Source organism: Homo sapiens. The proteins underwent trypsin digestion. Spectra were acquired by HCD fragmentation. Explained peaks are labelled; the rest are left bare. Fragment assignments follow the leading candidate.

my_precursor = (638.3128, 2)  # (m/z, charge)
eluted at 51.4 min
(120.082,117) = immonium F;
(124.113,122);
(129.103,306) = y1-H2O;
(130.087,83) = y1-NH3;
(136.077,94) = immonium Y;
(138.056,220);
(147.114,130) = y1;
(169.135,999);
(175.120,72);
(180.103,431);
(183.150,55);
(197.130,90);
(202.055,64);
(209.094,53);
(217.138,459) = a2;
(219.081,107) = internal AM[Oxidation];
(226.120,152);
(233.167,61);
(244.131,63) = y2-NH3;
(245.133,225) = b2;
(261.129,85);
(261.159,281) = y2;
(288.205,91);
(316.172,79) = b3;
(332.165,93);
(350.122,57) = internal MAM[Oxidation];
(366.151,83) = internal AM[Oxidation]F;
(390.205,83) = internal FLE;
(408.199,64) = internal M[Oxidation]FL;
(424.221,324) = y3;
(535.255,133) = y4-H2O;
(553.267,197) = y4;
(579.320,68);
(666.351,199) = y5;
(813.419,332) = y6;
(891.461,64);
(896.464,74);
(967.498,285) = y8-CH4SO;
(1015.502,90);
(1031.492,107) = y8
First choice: LMAM[Oxidation]FLEYNK
Probability: 90%
Runners-up: LM[Oxidation]AMFLEYNK (confidence 5%)
The doubt is over which residue is modified.
Modified residues: oxidation on M4
Backbone bonds with an ion: 8 of 9
From protein: ER degradation-enhancing alpha-mannosidase-like protein 2 (EDEM2, Q9BV94)
Protein's organism: Homo sapiens
Observed mass: 1274.611 Da
Residues the ladder does not order: L1-M2